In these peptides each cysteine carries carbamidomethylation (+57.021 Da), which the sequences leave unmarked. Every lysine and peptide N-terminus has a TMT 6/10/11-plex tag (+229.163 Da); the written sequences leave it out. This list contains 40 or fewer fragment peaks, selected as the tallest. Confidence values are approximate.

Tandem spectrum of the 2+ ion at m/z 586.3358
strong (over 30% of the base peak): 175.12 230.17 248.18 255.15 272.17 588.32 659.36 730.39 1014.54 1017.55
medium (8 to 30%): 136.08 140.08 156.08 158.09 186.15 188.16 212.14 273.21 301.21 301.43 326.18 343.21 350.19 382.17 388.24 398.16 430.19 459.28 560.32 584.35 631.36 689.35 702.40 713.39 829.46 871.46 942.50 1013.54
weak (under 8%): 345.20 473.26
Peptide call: ASAEAAVAPR (almost certain)
PTMs: only the fixed ones; Elemental formula: C47[13C]4H87N14[15N]O16; Monoisotopic mass: 1170.6560 Da; Mass error: +0.9 ppm; Matched intensity: 70%; Bond coverage: 9 of 9; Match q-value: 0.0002; Protein match: Protein phosphatase 1 regulatory subunit 3F (Ppp1r3f, Q9JIG4); Location: 26-35; Observed mass: 1170.657 Da; Order taken from the database: none
Peak assignments: 175.12: y1+; 272.17: y2+; 343.21: y3+; 584.35: y6+; 713.39: y7+; 871.46: y9+; 301.21: b1+; 388.24: b2+; 459.28: b3+; 588.32: b4+; 659.36: b5+; 730.39: b6+; 829.46: b7+; 158.09: y1-NH3+; 255.15: y2-NH3+; 326.18: y3-NH3+; 273.21: a1+; 560.32: a4+; 631.36: a5+; 702.40: a6+; 230.17: tag ion

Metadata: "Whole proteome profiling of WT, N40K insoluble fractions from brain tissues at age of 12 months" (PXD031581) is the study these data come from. Organism: Mus musculus. Sample conditions: run type: fraction series; material: hippocampus; time: 12 months of age; extract: RIPA-insoluble fraction (8 M urea, 2% SDS); tmt mix: wild type and N40K transgenic; fraction: 25. Digest: trypsin. Instrument used: Q Exactive HF. Fragmentation used: HCD.